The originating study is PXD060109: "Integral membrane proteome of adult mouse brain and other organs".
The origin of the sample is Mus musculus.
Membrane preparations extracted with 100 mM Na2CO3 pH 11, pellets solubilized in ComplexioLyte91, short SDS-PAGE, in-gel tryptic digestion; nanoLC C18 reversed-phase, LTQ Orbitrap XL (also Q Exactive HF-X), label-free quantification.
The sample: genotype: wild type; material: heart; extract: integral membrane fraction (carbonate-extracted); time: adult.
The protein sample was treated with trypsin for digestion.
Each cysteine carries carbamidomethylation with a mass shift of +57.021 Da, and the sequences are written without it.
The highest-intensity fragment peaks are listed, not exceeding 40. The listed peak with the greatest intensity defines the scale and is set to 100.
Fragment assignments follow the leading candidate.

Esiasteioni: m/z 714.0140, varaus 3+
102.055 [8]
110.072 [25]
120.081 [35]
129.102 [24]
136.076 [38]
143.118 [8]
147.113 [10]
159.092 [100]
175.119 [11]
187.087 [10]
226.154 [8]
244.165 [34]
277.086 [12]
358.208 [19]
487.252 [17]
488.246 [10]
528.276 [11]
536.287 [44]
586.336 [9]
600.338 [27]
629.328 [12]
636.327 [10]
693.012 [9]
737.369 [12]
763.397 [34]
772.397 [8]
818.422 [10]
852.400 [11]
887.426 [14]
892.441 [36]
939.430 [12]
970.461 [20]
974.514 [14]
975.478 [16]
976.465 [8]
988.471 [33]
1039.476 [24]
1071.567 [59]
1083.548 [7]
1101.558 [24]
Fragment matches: immonium W (159.092); immonium Y (136.076); y7+ (892.441); y6+ (763.397); y2+ (244.165); b9+ (988.471); y5+ (600.338); y1-H2O+ (129.102); b10+ (1101.558); y8+ (1039.476); b9-H2O+ (970.461); y3+ (358.208); y4+ (487.252); y8-CH4SO+ (975.478); b8+ (887.426); int(M(ox)E) (277.086); y1+ (147.113); b5+ (586.336); b7+ (772.397); y2-H2O+ (226.154); immonium E (102.055); b10-H2O+ (1083.548)
Plausible peptides:
1. KGITWGEDTLM(ox)EYLENPK (confidence 99%)
Mods: oxidation on M11
Formula: C95H146N22O32S
Matched intensity: 63%
Source protein: Cytochrome c, somatic (Cycs, P62897)
Position in protein: 56-73
Cleavage: one end was not made by the enzyme
Residues whose order the peaks leave open: K1-W5, G6-E7